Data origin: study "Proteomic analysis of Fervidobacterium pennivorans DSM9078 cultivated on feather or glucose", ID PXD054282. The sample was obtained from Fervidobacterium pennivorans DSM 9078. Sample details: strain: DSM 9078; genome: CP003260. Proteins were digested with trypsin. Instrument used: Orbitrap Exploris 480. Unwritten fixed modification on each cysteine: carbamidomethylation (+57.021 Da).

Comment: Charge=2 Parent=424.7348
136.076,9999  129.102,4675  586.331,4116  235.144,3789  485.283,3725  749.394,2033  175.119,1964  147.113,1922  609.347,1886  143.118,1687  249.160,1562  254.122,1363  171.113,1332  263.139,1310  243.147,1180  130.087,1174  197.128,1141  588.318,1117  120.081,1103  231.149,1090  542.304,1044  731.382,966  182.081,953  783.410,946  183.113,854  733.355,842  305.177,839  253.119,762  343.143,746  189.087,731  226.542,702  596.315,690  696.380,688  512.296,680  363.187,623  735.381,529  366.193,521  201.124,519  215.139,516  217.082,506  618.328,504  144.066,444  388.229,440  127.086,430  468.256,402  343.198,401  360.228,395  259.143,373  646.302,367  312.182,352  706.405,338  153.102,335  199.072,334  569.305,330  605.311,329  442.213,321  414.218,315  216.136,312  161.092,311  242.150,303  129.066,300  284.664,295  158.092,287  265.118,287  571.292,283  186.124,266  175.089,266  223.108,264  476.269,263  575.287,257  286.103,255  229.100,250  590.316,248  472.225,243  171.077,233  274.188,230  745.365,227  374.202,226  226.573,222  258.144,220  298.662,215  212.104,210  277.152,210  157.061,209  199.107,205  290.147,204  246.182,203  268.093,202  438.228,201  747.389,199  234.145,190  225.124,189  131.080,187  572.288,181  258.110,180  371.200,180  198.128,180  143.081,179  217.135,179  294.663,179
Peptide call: VYTPNVR
Conf.: firm, 99%
Modifications: none | Chemical formula: C38H61N11O11 | Monoisotopic mass: 847.4552 Da | Share of listed intensity explained: 43% | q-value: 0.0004 | Source protein: Proline--tRNA ligase (proS, H9UAR4) | Protein positions: 254-260 | Measured neutral mass: 847.455 Da
Assigned peaks:
175.119 → y1
274.188 → y2
388.229 → y3
485.283 → y4
243.147 → y4^2
586.331 → y5
749.394 → y6
263.139 → b2
575.287 → b5
158.092 → y1-NH3
371.200 → y3-NH3
468.256 → y4-NH3
569.305 → y5-NH3
284.664 → y5-H2O^2
731.382 → y6-H2O
366.193 → y6-H2O^2
235.144 → a2
171.113 → int(TP-CO)
199.107 → int(TP)
212.104 → int(PN)
265.118 → int(YT)
136.076 → immonium Y